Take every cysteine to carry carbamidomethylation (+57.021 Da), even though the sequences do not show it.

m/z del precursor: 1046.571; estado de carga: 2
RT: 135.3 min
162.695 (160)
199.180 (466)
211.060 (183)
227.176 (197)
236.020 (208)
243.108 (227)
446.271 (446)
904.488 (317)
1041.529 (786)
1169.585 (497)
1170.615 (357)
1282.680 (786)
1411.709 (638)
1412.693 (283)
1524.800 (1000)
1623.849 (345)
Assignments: y4 (446.27); y9 (1041.53); y10 (1169.59); y11 (1282.68); y12 (1411.71); y13 (1524.80); y14 (1623.85); b2 (227.18); a2 (199.18); int(NQ) (243.11)
Top hit: LINQVLELQHTLEDLSAR
Match probability: 0.99
Mods: none
Molecular formula: C91H154N26O30
Calculated monoisotopic mass: 2091.1324 Da
Matched intensity: 78%
Protein match: Short coiled-coil protein (SCOC, Q9UIL1)
Location: 100-117

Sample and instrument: Sample organism: Homo sapiens. Sample conditions: material: retinal pigment epithelium, organelle-enriched fraction; clinical group: early AMD (Minnesota Grading System stage 2). Digestion enzyme: trypsin. Instrument for these spectra: Orbitrap Fusion Lumos.